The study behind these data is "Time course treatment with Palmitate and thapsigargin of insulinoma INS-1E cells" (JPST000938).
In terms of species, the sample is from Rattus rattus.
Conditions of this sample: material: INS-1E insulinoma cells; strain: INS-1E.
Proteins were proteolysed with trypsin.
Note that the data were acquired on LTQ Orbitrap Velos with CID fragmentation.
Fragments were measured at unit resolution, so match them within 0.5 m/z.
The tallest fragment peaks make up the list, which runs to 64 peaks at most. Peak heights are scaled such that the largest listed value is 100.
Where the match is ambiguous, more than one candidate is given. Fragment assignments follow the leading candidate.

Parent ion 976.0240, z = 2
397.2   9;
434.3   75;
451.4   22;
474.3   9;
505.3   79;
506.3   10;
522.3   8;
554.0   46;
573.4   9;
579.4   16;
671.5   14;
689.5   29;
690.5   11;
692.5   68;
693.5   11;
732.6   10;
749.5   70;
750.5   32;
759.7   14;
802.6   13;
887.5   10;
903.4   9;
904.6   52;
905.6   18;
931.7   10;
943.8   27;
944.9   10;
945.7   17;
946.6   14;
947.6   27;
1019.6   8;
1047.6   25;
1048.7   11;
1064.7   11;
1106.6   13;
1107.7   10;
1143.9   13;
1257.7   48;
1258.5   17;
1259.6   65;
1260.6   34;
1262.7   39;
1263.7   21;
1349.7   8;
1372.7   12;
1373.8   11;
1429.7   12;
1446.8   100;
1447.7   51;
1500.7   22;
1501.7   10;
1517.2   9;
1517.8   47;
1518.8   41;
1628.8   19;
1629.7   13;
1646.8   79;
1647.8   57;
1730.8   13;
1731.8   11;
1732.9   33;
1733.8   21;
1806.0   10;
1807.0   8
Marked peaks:
y1 +K[+304.2054] 451.4
y2 +A 522.3
y3 +G 579.4
y4 +L 692.5
y6 +PD 904.6
y7 +C[+57.0215] 1064.7
y9 +PT 1262.7
y10 +S 1349.7
y11 +P 1446.8
y12 +A 1517.8
y12++ 759.7
b1 +[+304.2054]-E 434.3
b2 +A 505.3
b4 +PS 689.5
b6 +PT 887.5
b7 +C[+57.0215] 1047.6
b9 +PD 1259.6
b10 +L 1372.7
b11 +G 1429.7
b12 +A 1500.7
b4-H2O 671.5
a7 1019.6
b2 isotope 506.3
b4 isotope 690.5
y4 isotope 693.5
y6 isotope 905.6
b7 isotope 1048.7
b9 isotope 1260.6
y9 isotope 1263.7
b10 isotope 1373.8
y11 isotope 1447.7
b12 isotope 1501.7
y12 isotope 1518.8
Assignment: [+304.2054]-EAPSPTC[+57.0215]PDLGAK[+304.2054]
Confidence: 0.99
PTMs: an iTRAQ 8-plex tag on the N-terminus, carbamidomethylation on C7 and an iTRAQ 8-plex tag on K13
Molecular formula: C70[13C]14H139N21[15N]2O27S
Monoisotopic mass: 1950.0342 Da
Precursor error: -0.4 ppm
Intensity explained: 58%
Source protein: Chromobox 4 (Cbx4, A0A8I6ACN6)
Measured neutral mass: 1950.033 Da